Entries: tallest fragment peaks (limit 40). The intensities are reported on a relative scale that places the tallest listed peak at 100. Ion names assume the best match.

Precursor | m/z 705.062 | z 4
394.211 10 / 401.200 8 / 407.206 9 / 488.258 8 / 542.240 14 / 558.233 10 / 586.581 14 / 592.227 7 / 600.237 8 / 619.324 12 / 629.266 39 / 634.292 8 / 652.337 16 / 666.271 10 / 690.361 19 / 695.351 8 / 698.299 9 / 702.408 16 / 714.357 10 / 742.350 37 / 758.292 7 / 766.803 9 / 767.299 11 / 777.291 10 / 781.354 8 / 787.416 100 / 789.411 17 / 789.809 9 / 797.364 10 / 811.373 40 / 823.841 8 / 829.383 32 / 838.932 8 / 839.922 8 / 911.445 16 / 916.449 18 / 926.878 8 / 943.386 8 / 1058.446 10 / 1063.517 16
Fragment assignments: 619.324 (y5+), 690.361 (y6+ +A), 787.416 (y7+ +P), 394.211 (y7++), 916.449 (y8+ +E), 1063.517 (y9+ +F), 629.266 (b5+), 742.350 (b6+ +L), 829.383 (b7+ +S), 698.299 (b12++), 488.258 (y4-NH3+), 811.373 (b7-H2O+), 714.357 (a6+), 542.240 (int(PANQM)), 558.233 (int(YHEQ))
Putative IDs:
- AYHEQLSVAEITNAC[+71.0371]FEPANQMVK with an iron(III) ion in place of three protons (+52.911 Da) (unlocalised) (0.40)

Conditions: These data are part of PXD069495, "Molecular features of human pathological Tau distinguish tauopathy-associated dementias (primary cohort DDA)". Source organism: Homo sapiens. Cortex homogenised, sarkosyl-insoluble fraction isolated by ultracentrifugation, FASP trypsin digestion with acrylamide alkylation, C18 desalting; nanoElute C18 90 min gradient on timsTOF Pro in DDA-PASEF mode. Protease used: trypsin. The spectra were recorded on timsTOF Pro.